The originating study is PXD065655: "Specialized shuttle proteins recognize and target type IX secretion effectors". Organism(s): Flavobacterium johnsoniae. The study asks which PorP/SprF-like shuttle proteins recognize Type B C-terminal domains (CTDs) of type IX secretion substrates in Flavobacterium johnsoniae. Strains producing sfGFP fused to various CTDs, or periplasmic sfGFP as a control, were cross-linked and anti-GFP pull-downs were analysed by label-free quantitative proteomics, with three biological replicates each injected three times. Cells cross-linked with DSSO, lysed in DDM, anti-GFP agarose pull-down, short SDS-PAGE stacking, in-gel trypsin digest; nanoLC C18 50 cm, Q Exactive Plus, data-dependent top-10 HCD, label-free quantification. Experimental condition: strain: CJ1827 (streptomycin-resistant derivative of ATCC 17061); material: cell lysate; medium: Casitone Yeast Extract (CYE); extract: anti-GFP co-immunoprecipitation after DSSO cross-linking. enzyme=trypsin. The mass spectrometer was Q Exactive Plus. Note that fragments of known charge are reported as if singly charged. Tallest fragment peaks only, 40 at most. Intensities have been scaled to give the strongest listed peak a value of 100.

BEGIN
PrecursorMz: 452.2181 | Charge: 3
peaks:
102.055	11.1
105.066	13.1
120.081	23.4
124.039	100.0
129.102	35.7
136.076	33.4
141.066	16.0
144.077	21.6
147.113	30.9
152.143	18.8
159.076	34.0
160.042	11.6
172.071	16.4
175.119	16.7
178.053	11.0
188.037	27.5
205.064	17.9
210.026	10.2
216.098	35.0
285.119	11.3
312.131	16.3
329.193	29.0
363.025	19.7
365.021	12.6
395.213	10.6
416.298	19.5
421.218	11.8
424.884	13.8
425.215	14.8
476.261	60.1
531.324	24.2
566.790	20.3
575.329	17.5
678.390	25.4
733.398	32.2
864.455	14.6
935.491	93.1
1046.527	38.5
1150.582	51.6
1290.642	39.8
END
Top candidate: GM(+15.99)SQAE(+57.02)FDKLR
Probability: 0.90
Mods: oxidation on M2 and carbamidomethylation on E6
Mass error: -1.6 ppm
Cleavages seen: 7 of 10
Source protein: Polysaccharide export protein (Fjoh_0353, A5FN31)
Location: 68-78
Protein's organism: Flavobacterium johnsoniae
Residues whose order the peaks leave open: G1-M2, S3-Q4, K9-L10
Ion assignments:
120.08,imm. F
141.07,b2-CH4SO
175.12,y1
205.06,b2
416.30,y3
531.32,y4
566.79,y9-H2O 2+
678.39,y5
864.46,y6
935.49,y7
1046.53,y8-NH3
1150.58,y9